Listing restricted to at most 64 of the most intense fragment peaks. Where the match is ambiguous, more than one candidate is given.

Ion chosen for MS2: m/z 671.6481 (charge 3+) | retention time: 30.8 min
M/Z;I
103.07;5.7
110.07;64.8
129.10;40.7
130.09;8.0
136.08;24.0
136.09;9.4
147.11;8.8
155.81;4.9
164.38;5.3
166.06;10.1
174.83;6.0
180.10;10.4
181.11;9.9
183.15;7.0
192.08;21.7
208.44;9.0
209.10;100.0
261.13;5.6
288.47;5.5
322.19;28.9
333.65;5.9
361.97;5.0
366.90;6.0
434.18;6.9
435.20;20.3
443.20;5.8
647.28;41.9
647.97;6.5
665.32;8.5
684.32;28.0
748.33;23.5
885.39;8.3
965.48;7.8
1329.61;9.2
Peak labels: y1 = 147.11, y3 = 435.20, y5 = 647.28, y6 = 748.33, y7 = 885.39, y7 2+ = 443.20, y11 = 1329.61, y11 2+ = 665.32, y16 3+ = 647.97, b2 = 209.10, b3 = 322.19, b6 = 684.32, b9 = 965.48, y1-H2O = 129.10, y1-NH3 = 130.09, y7-H2O 2+ = 434.18, b6-H2O 2+ = 333.65, a2 = 181.11, internal LM(ox) = 261.13, immonium H = 110.07, immonium Y = 136.08
Suggested sequence: AHLM(ox)SQPLAYHTPDC(pam)NK 0.75

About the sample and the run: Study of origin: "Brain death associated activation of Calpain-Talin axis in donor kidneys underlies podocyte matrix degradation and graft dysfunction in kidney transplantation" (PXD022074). The sample originates from Homo sapiens. Proteins were subjected to digestion with trypsin. Tandem mass spectra were obtained on Q Exactive HF.